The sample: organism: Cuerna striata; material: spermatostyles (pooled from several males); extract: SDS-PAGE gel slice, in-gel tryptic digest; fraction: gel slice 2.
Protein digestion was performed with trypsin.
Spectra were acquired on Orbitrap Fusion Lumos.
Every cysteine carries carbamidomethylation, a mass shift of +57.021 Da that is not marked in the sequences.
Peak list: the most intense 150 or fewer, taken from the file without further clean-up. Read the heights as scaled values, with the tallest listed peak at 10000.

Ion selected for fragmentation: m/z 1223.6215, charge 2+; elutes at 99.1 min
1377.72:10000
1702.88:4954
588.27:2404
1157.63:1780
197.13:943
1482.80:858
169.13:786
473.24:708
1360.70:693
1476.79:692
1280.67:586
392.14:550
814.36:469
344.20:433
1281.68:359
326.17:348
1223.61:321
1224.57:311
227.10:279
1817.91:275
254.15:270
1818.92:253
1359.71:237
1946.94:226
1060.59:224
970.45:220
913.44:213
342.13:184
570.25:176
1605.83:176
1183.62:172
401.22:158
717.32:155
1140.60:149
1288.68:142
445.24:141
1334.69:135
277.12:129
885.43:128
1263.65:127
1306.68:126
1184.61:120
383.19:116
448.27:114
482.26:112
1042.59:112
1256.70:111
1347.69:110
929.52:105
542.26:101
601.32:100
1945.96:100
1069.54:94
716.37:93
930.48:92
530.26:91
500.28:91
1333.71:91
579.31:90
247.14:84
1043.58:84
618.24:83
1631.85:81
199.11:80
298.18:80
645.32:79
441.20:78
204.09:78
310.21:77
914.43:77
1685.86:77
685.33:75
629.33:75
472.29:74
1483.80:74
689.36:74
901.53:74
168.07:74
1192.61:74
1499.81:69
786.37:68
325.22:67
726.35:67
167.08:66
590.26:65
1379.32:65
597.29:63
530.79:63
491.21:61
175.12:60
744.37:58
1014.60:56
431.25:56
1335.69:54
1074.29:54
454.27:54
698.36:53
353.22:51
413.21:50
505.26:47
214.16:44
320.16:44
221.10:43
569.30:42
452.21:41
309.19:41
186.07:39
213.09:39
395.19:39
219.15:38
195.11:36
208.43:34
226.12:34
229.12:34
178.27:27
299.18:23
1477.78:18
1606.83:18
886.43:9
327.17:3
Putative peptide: GVPVFEDPEVPPPRPTSPVLDMA [fairly confident, 90%]
Modified residues: none
Mass error: +1.4 ppm
Share of listed intensity explained: 73%
Cleavages seen: 11 of 22
Labelled peaks: int(VP-CO) = 169.13, int(PP) = 195.11, int(VP) = 197.13, int(PT) = 199.11, int(DP) = 213.09, int(VF-CO) = 219.15, y(2)+ = 221.10, int(PE) = 227.10, int(EV) = 229.12, int(VF) = 247.14, b(3)+ = 254.15, int(FE) = 277.12, int(PVL) = 310.21, a(4)+ = 325.22, int(PEV) = 326.17, int(PEV) 13C = 327.17, int(EDP) = 342.13, int(PVF) = 344.20, b(4)+ = 353.22, int(PTSP) = 383.19, int(FED) = 392.14, int(DPEV) = 441.20, int(PPPR) = 448.27, a(5)+ = 472.29, int(PVFE) = 473.24, int(PTSPV) = 482.26, int(VFED) = 491.21, b(5)+ = 500.28, y(5)-H2O+ = 530.26, int(PVFED) = 588.27, b(6)+ = 629.33, y(13)++ = 689.36, b(7)-H2O+ = 726.35, b(7)+ = 744.37, b(9)+ = 970.45, y(11)+ = 1183.62, y(12)+ = 1280.67, y(12)+ 13C = 1281.68, y(13)-H2O+ = 1359.71, y(13)+ = 1377.72, y(14)+ = 1476.79, y(14)+ 13C = 1477.78, y(15)+ = 1605.83, y(15)+ 13C = 1606.83, y(16)-NH3+ = 1685.86, y(16)+ = 1702.88, y(17)+ = 1817.91, y(17)+ 13C = 1818.92, y(18)+ = 1946.94